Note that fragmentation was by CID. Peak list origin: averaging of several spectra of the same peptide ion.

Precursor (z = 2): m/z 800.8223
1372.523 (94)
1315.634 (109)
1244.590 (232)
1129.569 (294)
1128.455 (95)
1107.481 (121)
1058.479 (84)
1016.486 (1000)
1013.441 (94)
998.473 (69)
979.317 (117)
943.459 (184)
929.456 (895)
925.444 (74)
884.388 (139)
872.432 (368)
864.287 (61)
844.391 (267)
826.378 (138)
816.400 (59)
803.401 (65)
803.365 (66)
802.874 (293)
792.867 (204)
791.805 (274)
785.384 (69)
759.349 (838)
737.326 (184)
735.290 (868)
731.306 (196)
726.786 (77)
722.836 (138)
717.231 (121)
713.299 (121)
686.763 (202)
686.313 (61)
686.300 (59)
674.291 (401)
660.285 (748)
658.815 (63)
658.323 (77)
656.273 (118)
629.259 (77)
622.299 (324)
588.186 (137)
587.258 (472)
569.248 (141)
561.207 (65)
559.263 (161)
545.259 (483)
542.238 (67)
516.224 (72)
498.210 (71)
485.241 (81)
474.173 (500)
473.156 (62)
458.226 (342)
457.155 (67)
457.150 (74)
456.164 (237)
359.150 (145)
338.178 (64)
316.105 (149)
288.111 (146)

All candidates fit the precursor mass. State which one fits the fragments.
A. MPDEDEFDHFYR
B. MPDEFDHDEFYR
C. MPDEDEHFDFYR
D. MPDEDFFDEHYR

Result: A, MPDEDEFDHFYR. Number of matched b and y ions: 16 for A, 8 for B, 12 for C and 9 for D.

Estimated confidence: almost certain
What each peak is: 338.178 [y2] | 485.241 [y3] | 622.299 [y4] | 737.326 [y5] | 884.388 [y6] | 1013.441 [y7] | 1128.455 [y8] | 629.259 [y9++] | 1372.523 [y10] | 686.763 [y10++] | 735.290 [y11++] | 473.156 [b4] | 588.186 [b5] | 717.231 [b6] | 864.287 [b7] | 979.317 [b8] | 498.210 [y7-H2O++] | 726.786 [y11-NH3++] | 791.805 [p-H2O++] | 457.150 [internal-PDED]